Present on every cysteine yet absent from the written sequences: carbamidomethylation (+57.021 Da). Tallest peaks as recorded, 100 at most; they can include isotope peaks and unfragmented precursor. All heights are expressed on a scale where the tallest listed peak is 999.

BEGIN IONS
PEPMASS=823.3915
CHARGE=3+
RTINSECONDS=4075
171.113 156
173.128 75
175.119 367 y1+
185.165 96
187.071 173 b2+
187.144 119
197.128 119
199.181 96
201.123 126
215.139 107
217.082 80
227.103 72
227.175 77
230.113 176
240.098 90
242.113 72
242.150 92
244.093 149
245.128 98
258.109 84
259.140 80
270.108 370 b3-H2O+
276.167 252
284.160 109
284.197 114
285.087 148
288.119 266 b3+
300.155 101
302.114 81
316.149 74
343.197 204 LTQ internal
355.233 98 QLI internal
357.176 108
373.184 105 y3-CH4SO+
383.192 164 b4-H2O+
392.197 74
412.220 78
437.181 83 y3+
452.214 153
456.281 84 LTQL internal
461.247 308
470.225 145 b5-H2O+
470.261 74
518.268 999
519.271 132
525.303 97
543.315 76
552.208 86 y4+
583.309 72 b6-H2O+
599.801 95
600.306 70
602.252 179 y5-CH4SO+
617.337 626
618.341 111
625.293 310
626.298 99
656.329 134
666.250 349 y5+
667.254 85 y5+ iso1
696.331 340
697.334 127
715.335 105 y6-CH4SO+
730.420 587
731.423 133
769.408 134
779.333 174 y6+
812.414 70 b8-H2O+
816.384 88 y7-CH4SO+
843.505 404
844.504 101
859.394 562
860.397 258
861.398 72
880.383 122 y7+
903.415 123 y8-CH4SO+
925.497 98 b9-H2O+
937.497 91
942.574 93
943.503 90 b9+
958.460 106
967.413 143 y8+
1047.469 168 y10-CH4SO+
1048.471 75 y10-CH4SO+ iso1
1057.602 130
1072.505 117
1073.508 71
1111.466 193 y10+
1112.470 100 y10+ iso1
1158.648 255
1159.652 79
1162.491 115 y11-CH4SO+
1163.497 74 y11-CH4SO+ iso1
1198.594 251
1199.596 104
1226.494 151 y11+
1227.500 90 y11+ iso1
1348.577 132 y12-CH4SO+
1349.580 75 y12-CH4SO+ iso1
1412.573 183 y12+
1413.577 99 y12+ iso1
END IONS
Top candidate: DATLSLTQLIWDGSSTINDM(ox)DR
Match probability: 99%
Modifications: oxidation on M20 | Molecular formula: C103H166N28O40S | Mass error: -0.4 ppm | Bond coverage: 13 of 21 | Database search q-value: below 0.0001 | Organism: Aliivibrio salmonicida | Precursor neutral mass: 2467.153 Da | Stretches of unproven order: D1-A2, L4-L9, G13-S14, M20-D21

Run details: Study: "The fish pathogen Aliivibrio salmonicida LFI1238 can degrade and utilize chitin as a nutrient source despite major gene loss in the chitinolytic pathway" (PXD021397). Biological source: Aliivibrio salmonicida LFI1238. Protein digestion was performed with trypsin. The measurements used Q Exactive as the mass spectrometer and HCD for fragmentation.